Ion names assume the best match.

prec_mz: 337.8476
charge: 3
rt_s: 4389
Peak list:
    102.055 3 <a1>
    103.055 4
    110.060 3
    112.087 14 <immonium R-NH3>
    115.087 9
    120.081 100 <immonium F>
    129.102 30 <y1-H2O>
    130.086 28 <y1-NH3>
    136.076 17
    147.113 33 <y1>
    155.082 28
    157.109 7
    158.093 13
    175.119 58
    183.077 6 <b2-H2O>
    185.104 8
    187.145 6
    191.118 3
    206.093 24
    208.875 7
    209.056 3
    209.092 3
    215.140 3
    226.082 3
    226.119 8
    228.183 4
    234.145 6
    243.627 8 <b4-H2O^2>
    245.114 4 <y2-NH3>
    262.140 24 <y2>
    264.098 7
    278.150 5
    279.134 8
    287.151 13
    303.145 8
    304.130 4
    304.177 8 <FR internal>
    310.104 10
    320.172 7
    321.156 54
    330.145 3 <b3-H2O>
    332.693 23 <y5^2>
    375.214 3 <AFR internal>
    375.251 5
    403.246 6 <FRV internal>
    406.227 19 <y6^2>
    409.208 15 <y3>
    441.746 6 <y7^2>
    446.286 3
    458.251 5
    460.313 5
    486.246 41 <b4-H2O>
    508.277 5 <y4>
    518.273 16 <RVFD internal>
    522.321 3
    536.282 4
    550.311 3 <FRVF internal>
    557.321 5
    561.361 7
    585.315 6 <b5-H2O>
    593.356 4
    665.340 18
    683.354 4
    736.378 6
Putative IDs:
#1 EAFRVFDK [0.99]
Modified residues: none
Calculated mass: 1010.5185 Da
Intensity explained: 50%
Precursor neutral mass: 1010.521 Da

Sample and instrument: The biological source of the sample is Homo sapiens. Sample details: material: stimulated saliva; extract: LysC and trypsin digest; method: nano-LC C18 reversed phase, Q Exactive HF, top12 DDA HCD. Proteolytic enzyme: trypsin. MS/MS fragmentation: HCD.